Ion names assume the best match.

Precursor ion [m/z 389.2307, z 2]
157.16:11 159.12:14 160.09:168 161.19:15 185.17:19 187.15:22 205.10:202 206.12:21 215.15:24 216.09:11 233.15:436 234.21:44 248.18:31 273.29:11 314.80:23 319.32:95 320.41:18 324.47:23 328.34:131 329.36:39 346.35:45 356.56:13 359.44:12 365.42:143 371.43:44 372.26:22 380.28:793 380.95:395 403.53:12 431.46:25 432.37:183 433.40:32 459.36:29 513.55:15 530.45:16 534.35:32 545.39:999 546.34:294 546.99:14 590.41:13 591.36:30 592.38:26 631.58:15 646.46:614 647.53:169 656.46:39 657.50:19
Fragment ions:
y2	248.18
y3	319.32
y4	432.37
y5	545.39
y6	646.46
b2	233.15
b3	346.35
b4	459.36
b2-H2O	215.15
b3-H2O	328.34
a2	205.10
precursor-H2O²⁺	380.28
y4 iso1	433.40
y5 iso1	546.34
y6 iso1	647.53
Candidates:
  MTIIATK, probability 0.99
Modifications: none | Elemental formula: C34H64N8O10S | Theoretical neutral mass: 776.4466 Da | Error: +0.3 ppm | Precursor neutral mass: 776.447 Da | Residues whose order the peaks leave open: T6-K7

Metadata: Species listed for the study: Bathymodiolus thermophilus and Bathymodiolus azoricus. Sample details: material: gill tissue. Protease: trypsin. Fragment masses are of low resolution, good to about 0.5 m/z.